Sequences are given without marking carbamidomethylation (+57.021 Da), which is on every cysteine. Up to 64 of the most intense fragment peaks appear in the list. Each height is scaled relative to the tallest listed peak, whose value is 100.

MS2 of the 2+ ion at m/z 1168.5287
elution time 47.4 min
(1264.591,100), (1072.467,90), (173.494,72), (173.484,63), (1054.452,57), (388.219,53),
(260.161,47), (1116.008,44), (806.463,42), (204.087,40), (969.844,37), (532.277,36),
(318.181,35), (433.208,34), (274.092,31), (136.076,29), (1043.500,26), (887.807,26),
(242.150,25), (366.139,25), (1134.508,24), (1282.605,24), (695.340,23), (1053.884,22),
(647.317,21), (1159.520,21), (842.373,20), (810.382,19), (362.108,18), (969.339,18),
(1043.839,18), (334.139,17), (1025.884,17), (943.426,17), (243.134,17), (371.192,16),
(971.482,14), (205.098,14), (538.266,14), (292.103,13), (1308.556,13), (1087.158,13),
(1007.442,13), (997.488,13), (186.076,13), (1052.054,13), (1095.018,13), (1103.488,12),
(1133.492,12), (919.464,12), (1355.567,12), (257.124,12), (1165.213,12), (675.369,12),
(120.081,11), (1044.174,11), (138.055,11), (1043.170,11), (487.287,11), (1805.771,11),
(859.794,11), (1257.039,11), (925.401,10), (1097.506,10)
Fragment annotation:
- y2 +QL, 260.16
- y3 +Q, 388.22
- y4 +V, 487.29
- y5 +C, 647.32
- y6 +Y, 810.38
- y8 +DE, 1054.45
- y10 +PI, 1264.59
- b2 +GF, 205.10
- b3 +E, 334.14
- b4 +V, 433.21
- b5 +V, 532.28
- b6 +Y, 695.34
- b7 +M(+15.99), 842.37
- b8 +T, 943.43
- b9 +E, 1072.47
- b11 +PI, 1282.61
- y2-H2O, 242.15
- y2-NH3, 243.13
- y3-NH3, 371.19
- parent-H2O^2, 1159.52
- internal QQ, 257.12
- imm. F, 120.08
- imm. Y, 136.08
Matches:
* GFEVVYM(+15.99)TEPIDEYCVQQL (prob. 99%)
Modified residues: oxidation on M7; Elemental formula: C104H154N22O35S2; Theoretical neutral mass: 2335.0388 Da; Observed mass: 2335.043 Da; Cleavage: one end was not made by the enzyme

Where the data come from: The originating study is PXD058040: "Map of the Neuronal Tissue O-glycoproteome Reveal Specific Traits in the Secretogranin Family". The sample analysed here came from Homo sapiens. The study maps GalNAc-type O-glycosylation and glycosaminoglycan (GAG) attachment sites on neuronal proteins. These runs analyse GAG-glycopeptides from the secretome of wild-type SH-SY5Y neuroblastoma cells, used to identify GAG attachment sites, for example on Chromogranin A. The sample: strain: SH-SY5Y; material: conditioned culture medium (secretome); genotype: wild type; medium: serum-free RPMI. The peptides result from digestion with trypsin. The instrument was Orbitrap Fusion, and the fragmentation method was HCD.